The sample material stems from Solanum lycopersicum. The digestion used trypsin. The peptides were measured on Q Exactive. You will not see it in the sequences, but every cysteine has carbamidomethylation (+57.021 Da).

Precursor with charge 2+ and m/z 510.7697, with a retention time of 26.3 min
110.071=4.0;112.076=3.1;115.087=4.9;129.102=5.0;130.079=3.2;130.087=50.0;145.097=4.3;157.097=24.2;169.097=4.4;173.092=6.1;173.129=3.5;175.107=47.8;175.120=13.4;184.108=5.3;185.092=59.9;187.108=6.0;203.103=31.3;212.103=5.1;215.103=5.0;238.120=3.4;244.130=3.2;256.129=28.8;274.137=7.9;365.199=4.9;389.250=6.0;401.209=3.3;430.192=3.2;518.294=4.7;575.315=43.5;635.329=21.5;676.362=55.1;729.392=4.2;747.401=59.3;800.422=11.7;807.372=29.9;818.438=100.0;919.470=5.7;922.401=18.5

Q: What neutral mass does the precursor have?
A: 1019.525 Da, i.e. (m/z − 1.00728) × 2.

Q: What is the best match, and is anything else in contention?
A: TTAATGEITR, probability 99%

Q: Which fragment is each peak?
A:
145.097	int. TA-CO
173.092	int. TA
175.107	a2
175.120	y1
185.092	b2-H2O
203.103	b2
244.130	int. TAA
256.129	b3-H2O
274.137	b3
365.199	y7-H2O 2+
389.250	y3
401.209	y8-NH3 2+
518.294	y4
575.315	y5
676.362	y6
729.392	y7-H2O
747.401	y7
800.422	y8-H2O
818.438	y8

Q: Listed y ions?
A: y1, y3, y4, y5, y6, y7 and y8.

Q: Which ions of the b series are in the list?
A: b2 and b3.